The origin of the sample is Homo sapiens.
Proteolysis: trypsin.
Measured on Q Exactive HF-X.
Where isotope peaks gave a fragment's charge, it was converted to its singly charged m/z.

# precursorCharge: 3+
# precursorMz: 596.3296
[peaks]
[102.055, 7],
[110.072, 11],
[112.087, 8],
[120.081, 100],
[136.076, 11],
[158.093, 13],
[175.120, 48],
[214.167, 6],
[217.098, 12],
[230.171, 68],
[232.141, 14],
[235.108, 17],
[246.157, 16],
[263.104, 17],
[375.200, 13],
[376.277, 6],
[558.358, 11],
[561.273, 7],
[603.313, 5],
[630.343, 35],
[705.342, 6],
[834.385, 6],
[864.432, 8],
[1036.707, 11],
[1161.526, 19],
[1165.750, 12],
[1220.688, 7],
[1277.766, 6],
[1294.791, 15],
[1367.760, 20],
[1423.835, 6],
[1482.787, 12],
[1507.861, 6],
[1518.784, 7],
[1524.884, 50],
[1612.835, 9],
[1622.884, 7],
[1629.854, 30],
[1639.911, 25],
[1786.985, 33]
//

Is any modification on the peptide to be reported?
Yes, report a TMT 6/10/11-plex tag on K8 and a TMT 6/10/11-plex tag on K9.

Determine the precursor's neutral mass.
1785.967 Da, calculated as (m/z − 1.00728) × 3.

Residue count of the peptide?
The peptide has 10 residues.

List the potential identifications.
1) FDTEEEFK[+229.1629]K[+229.1629]R | 99%

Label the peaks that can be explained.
[(175.120, "y1"), (1036.707, "y4"), (1165.750, "y5"), (1294.791, "y6"), (1423.835, "y7"), (1524.884, "y8"), (1639.911, "y9"), (263.104, "b2"), (158.093, "y1-NH3"), (1277.766, "y6-NH3"), (1507.861, "y8-NH3"), (1622.884, "y9-NH3"), (235.108, "a2"), (1786.985, "parent"), (102.055, "immonium E"), (112.087, "immonium R-NH3"), (120.081, "immonium F"), (230.171, "whole tag")]

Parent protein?
Arginine--tRNA ligase, cytoplasmic (RARS1, P54136), residues 280 to 289.

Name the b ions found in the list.
b2.

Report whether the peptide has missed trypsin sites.
Yes; the enzyme missed 2, after K8 and K9.